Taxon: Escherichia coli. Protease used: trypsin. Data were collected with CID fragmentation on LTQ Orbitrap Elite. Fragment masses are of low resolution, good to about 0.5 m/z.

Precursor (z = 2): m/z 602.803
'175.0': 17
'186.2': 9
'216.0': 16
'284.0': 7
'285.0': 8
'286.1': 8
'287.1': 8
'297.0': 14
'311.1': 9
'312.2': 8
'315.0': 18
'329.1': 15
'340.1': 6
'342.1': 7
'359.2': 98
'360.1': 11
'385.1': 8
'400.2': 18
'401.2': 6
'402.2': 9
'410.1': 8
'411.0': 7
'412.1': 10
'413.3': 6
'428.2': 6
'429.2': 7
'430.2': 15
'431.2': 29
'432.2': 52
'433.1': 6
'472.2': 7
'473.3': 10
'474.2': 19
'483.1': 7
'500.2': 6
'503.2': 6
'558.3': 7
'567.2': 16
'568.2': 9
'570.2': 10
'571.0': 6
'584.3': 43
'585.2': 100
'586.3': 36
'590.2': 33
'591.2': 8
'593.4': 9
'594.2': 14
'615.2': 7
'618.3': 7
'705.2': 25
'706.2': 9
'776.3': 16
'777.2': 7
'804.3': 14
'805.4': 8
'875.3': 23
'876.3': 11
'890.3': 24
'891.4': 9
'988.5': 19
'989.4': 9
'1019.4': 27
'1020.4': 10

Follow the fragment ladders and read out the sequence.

Taking the precursor at m/z 602.803 with its charge of 2+, we get a neutral mass of 1203.591 Da.

y series, read from the C-terminus, beginning at water plus a proton (19.018):
y1 175.0: +156.0 = R
y3 402.2: +227.2 = maybe A + R, or K/Q + V, or L/I + N; order not shown
y4 503.2: +101.0 = T
y5 590.2: +87.0 = S
y6 705.2: +115.0 = D
y7 776.3: +71.1 = A
y8 890.3: +114.0 = N
y9 1019.4: +129.1 = E
Last y -> MH+ (whole peptide): 185.2 = maybe A + N, or G + K/Q; order not shown

b ladder from the N-terminus, baseline proton = 1.007:
b2 186.2: +185.2 = maybe A + N, or G + K/Q; order not shown
b3 315.0: +128.8 = E
b4 429.2: +114.2 = N
b5 500.2: +71.0 = A
b6 615.2: +115.0 = D

Putting the steps together: {185.2}ENADST{227.2}R. This is not a full sequence.

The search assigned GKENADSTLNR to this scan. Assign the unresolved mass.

Gap 185.2 -> GK (185.116)
Gap 227.2 -> LN (227.127)
Calculated mass 1203.584 Da; observed 1203.591 Da.

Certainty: 99%
Fragment annotation: 175.0 [y_1+], 186.2 [b_2+], 297.0 [b_3-H2O+], 315.0 [b_3+], 385.1 [y_3-NH3+], 402.2 [y_3+], 412.1 [b_4-NH3+], 429.2 [b_4+], 472.2 [a_5+], 483.1 [b_5-NH3+], 500.2 [b_5+], 503.2 [y_4+], 590.2 [y_5+], 591.2 [y_5+ isotope], 615.2 [b_6+], 705.2 [y_6+], 706.2 [y_6+ isotope], 776.3 [y_7+], 777.2 [y_7+ isotope], 890.3 [y_8+], 891.4 [y_8+ isotope], 1019.4 [y_9+], 1020.4 [y_9+ isotope]